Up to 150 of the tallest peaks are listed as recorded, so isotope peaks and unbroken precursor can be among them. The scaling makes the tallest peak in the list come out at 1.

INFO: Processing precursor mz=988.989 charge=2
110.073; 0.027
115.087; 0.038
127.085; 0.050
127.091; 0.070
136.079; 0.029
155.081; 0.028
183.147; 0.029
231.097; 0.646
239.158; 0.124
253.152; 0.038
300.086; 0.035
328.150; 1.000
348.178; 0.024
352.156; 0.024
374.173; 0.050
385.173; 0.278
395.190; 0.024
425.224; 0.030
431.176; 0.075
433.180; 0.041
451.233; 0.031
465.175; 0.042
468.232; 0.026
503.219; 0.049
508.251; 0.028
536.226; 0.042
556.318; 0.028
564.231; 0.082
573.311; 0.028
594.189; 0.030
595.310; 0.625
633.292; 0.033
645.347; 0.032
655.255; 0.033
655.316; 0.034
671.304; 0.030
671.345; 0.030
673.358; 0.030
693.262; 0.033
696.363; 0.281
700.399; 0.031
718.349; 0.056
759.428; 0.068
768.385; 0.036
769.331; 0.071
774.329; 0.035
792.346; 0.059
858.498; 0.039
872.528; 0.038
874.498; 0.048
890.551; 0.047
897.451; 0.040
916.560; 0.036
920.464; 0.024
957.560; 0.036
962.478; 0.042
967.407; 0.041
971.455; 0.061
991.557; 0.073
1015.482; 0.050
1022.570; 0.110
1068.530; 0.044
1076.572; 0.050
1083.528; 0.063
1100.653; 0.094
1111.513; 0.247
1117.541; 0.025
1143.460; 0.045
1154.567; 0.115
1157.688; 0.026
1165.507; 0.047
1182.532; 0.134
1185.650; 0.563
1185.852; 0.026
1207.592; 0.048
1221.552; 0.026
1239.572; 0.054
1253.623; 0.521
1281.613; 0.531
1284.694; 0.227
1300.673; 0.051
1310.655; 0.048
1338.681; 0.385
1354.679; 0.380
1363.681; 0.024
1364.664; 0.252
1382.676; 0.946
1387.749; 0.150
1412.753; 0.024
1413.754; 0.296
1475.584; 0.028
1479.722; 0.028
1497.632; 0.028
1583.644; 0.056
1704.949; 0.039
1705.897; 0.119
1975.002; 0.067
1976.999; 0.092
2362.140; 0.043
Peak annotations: 127.085: int. GP-CO, 136.079: imm(Y), 155.081: int. GP, 231.097: y2, 328.150: y3, 385.173: y4, 431.176: int. SDVE, 465.175: b4, 564.231: b5, 595.310: y6, 693.262: b6, 696.363: y7, 774.329: b7-H2O, 792.346: b7, 1022.570: y10, 1083.528: a9, 1111.513: b9, 1154.567: a10, 1165.507: b10-NH3, 1182.532: b10, 1185.650: y11, 1253.623: a11, 1281.613: b11, 1284.694: y12, 1354.679: a12, 1364.664: b12-H2O, 1382.676: b12, 1413.754: y13, 1479.722: b13
Candidates, best first:
1. FDSDVEVYRAVTPLGPPD | 99%
Chemical formula: C89H133N21O30
Calculated mass: 1975.9527 Da
Intensity explained: 69%
Bonds covered: 13 of 17
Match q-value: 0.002
Taxon: Homo sapiens
Precursor neutral mass: 1975.963 Da
Order taken from the database: F1-D4, P17-D18

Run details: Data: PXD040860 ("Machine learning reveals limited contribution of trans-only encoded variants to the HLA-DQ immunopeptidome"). Source organism: Homo sapiens. Sample details: run type: fraction series; strain: IHW09043; material: HLA-homozygous B lymphoblastoid cells; medium: RPMI with 15% fetal bovine serum and sodium pyruvate; extract: HLA-DQ-bound peptides (SPVL3 antibody affinity eluate); fraction: RP-HPLC fraction 23. Protease: none. Spectra from TripleTOF 5600.